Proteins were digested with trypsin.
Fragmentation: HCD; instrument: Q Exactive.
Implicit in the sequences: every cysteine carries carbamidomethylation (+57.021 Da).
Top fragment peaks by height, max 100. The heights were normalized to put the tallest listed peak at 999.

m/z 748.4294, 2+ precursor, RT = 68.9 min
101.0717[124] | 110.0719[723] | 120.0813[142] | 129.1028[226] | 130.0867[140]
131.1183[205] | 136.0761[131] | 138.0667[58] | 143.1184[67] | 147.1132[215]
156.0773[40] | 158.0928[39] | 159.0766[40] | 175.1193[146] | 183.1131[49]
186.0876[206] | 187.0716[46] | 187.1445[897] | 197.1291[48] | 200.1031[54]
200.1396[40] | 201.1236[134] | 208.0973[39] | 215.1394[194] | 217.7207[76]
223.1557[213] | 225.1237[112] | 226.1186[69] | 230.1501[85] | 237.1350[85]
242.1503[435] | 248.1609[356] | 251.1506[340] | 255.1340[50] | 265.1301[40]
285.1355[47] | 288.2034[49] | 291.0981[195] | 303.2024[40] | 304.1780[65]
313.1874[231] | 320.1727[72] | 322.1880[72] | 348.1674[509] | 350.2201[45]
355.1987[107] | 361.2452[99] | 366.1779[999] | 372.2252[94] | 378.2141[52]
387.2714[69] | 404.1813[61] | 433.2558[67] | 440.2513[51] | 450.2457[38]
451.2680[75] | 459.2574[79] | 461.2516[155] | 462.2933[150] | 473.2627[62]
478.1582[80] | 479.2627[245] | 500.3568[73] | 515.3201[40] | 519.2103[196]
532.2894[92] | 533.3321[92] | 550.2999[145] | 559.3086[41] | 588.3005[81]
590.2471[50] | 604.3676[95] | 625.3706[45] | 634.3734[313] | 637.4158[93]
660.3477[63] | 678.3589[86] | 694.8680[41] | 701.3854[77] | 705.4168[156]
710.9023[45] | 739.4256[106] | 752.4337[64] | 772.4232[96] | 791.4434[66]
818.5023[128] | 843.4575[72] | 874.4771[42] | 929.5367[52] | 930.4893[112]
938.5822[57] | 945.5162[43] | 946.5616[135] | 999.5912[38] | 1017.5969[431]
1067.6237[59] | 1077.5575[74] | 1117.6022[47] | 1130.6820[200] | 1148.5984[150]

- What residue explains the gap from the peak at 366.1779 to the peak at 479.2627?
  The gap amounts to 113.0848; the matching residue is leucine or isoleucine (L/I) at residue mass 113.0841.

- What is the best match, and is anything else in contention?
  EVHLAQLTAATLTK
Chance of being right: 0.99

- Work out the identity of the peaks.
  {"y1 +K": 147.1132, "y2 +T": 248.1609, "y3 +L": 361.2452, "y4 +T": 462.2933, "y5 +A": 533.3321, "y6 +A": 604.3676, "y7 +T": 705.4168, "y8 +L": 818.5023, "y9 +Q": 946.5616, "y10 +A": 1017.5969, "y11 +L": 1130.6820, "y12 2+ +H": 634.3734, "b3 +EVH": 366.1779, "b4 +L": 479.2627, "b5 +A": 550.2999, "b6 +Q": 678.3589, "b7 +L": 791.4434, "y1-H2O": 129.1028, "y1-NH3": 130.0867, "y2-H2O": 230.1501, "y5-H2O": 515.3201, "y9-NH3": 929.5367, "y10-H2O": 999.5912, "y12-H2O 2+": 625.3706, "b3-H2O": 348.1674, "b4-H2O": 461.2516, "b5-H2O": 532.2894, "b6-H2O": 660.3477, "b8-H2O": 874.4771, "b9-H2O": 945.5162, "b9-H2O 2+": 473.2627, "b11-H2O": 1117.6022, "b11-H2O 2+": 559.3086, "a2": 201.1236, "a4": 451.2680, "precursor-H2O 2+": 739.4256, "internal LT-CO": 187.1445, "internal LT-H2O": 197.1291, "internal AQ": 200.1031, "internal LT": 215.1394, "internal HL-CO": 223.1557, "internal VH": 237.1350, "internal QL": 242.1503, "internal HL": 251.1506, "internal LAQ": 313.1874, "internal HLA": 322.1880, "internal VHL": 350.2201, "internal HLAQ": 450.2457, "imm. Q": 101.0717, "imm. H": 110.0719}

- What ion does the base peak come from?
  The annotation at m/z 366.1779 is b3, which stands for the first 3 residues (EVH), charge 1+.

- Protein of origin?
  Intermembrane lipid transfer protein VPS13A (VPS13A, Q96RL7), residues 610 to 623.

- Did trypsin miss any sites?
  No missed cleavages.